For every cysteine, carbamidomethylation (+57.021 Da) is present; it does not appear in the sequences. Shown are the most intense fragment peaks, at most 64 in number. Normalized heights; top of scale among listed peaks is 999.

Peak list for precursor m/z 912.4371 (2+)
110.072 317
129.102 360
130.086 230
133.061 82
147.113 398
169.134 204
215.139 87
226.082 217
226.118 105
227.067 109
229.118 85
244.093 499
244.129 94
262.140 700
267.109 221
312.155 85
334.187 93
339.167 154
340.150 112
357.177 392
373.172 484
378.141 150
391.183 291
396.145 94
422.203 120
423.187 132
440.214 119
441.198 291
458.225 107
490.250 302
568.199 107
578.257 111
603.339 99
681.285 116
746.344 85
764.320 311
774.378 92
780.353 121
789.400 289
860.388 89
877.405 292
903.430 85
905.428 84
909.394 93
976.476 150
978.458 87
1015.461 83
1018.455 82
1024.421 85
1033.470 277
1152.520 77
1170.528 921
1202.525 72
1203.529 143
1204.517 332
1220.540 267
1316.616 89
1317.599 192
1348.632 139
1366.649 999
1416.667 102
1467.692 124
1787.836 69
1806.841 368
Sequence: QDLTPVHEDGEIVEDK
Conf.: 0.99
PTMs: none; Molecular formula: C77H122N20O31; Theoretical neutral mass: 1822.8585 Da; Precursor error: +0.6 ppm; Share of listed intensity explained: 75%; Bonds covered: 11 of 15; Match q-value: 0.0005; Residues whose order the peaks leave open: Q1-D2, P5-V6, E8-D9, G10-E11
Peak labels: 110.072 (imm. H); 129.102 (y1-H2O+); 130.086 (y1-NH3+); 147.113 (y1+); 215.139 (LT internal); 226.082 (b2-H2O+); 227.067 (b2-NH3+); 229.118 (DL internal); 244.093 (b2+); 244.129 (y2-H2O+); 262.140 (y2+); 267.109 (HE internal); 334.187 (PVH internal); 339.167 (b3-H2O+); 340.150 (b3-NH3+); 357.177 (b3+); 373.172 (y3-H2O+); 391.183 (y3+); 440.214 (b4-H2O+); 441.198 (b4-NH3+); 458.225 (b4+); 490.250 (y4+); 578.257 (PVHED internal); 603.339 (y5+); 774.378 (b7-NH3+); 789.400 (y7+); 903.430 (precursor-H2O++); 1015.461 (y9-H2O+); 1018.455 (b9-NH3+); 1033.470 (y9+); 1152.520 (y10-H2O+); 1170.528 (y10+); 1203.529 (b11-H2O+); 1204.517 (b11-NH3+); 1316.616 (b12-H2O+); 1317.599 (b12-NH3+); 1348.632 (y12-H2O+); 1366.649 (y12+); 1416.667 (b13-NH3+); 1467.692 (y13+)

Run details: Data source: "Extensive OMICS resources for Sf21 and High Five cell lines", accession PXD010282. Species in the dataset: Spodoptera frugiperda and Trichoplusia ni. Sample conditions: strain: Sf21; material: cells; extract: tryptic peptides, high pH reversed-phase prefractionated; method: MaxQuant Andromeda peak list, HCD FTMS. The digesting enzyme was trypsin. Multiply charged fragments may be listed at their singly charged m/z, since the data were charge-deconvoluted.